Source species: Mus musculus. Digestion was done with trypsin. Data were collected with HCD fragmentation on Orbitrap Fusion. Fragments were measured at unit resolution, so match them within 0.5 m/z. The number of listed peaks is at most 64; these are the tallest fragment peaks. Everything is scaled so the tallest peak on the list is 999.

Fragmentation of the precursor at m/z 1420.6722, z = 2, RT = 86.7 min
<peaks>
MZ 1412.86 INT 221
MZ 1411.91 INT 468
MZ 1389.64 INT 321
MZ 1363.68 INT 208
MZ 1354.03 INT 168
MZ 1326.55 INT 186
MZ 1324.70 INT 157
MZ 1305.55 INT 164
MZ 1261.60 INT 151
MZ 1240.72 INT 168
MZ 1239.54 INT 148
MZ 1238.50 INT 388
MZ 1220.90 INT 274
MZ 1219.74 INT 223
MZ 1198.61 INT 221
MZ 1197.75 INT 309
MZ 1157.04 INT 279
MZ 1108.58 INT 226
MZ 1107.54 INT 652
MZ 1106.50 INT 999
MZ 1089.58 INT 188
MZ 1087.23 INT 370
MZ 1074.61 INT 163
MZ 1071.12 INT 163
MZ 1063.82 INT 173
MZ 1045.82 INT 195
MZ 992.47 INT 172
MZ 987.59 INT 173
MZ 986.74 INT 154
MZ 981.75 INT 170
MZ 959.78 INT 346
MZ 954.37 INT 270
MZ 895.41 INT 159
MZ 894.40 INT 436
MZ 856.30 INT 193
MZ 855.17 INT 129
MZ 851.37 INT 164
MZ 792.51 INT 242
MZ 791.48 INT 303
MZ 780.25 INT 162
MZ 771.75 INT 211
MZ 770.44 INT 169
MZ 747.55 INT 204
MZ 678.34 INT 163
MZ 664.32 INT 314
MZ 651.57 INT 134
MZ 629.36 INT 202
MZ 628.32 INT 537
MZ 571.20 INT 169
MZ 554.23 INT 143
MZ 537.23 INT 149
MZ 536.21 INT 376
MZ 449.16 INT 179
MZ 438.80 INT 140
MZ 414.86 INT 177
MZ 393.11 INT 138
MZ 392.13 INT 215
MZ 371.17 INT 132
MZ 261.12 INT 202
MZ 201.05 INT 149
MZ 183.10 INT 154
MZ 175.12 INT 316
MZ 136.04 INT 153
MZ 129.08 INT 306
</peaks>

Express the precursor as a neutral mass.
Multiplying (m/z − 1.00728) by 2 gives a neutral mass of 2839.330 Da.

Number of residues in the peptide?
Peptide length = 24 residues.

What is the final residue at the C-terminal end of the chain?
Lysine, K.

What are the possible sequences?
1) GLFEQRVEQYLEELPDTEQSGMNK (confidence 0.99)

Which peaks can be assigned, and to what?
- 1106.50: y10
- 1107.54: y10 M+1
- 1411.91: precursor-H2O(2+)
- 894.40: y8
- 536.21: y5
- 959.78: b8
- 664.32: y6
- 1197.75: y20(2+)
- 129.08: y1-H2O
- 1219.74: y11
- 392.13: y3
- 1363.68: b11
- 261.12: y2
- 449.16: y4
- 992.47: y9-NH3
- 895.41: y8 M+1
- 136.04: Y immonium
- 537.23: y5 M+1

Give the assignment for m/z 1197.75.
What appears at m/z 1197.75 is y20(2+), namely the last 20 residues (QRVEQYLEELPDTEQSGMNK), charge 2+.

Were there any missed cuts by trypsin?
No cut occurred after R6, so the count is 1.

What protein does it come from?
DENN domain-containing protein 2B (Dennd2b, Q924W7), residues 1095 to 1118.

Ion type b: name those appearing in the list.
b8 and b11.